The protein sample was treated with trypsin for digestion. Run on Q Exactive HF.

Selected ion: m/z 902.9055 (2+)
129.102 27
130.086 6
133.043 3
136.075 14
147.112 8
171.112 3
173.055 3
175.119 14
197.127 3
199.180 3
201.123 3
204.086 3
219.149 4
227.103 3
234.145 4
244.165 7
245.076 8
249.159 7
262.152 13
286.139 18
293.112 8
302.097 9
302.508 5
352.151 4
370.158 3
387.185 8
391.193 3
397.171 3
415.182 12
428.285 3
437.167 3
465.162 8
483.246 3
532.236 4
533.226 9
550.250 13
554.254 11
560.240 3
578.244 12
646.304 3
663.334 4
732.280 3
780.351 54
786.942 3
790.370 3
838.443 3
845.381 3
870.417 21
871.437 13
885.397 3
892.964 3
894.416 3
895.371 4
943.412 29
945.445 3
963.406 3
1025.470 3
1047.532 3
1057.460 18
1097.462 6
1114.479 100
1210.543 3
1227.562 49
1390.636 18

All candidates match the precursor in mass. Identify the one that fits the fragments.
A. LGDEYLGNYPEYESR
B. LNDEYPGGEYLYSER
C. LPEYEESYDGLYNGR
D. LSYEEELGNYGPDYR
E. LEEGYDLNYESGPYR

LGDEYLGNYPEYESR, labeled A. Matched fragment ions of the b and y series: 14 for A, 3 for B, 1 for C, 2 for D and 2 for E.

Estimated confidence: confident
Peaks accounted for:
y1 +R 175.119
y2 +S 262.152
y3 +E 391.193
y4 +Y 554.254
y6 +PE 780.351
y7 +Y 943.412
y8 +N 1057.460
y9 +G 1114.479
y10 +L 1227.562
y11 +Y 1390.636
b2 +LG 171.112
b3 +D 286.139
b4 +E 415.182
b5 +Y 578.244
y9-17 1097.462
y10-17 1210.543
b4-18 397.171
b5-18 560.240
a4 387.185
a5 550.250
GD internal 173.055
PE internal 227.103
DE internal 245.076
EY internal 293.112
GDE internal 302.097
GDEY internal 465.162
immonium Y 136.075